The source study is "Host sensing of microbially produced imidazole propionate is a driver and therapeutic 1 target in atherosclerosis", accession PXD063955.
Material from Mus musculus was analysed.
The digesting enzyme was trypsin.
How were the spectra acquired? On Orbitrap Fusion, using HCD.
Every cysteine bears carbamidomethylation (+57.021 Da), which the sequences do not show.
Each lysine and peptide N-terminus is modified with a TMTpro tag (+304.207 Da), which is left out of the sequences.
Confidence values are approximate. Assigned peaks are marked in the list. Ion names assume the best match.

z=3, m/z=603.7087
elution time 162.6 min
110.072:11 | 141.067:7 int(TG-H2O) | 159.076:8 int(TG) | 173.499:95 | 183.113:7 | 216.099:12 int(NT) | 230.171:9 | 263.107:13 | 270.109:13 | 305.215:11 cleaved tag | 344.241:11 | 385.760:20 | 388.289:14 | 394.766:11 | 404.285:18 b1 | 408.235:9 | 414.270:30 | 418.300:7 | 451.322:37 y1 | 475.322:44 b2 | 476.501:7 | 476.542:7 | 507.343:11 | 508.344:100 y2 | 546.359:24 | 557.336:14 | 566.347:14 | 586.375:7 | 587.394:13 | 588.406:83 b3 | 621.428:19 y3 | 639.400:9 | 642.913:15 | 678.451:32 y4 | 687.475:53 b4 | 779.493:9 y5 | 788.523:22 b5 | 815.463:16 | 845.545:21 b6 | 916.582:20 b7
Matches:
1. VAIVTGANTGIGK [99%]
Formula: C68[13C]14H143N17[15N]4O23
Mass error: +1.4 ppm
Intensity explained: 56%
Backbone bonds with an ion: 12 of 12
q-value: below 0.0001
Protein's organism: Mus musculus
Measured neutral mass: 1808.104 Da
Residues the ladder does not order: none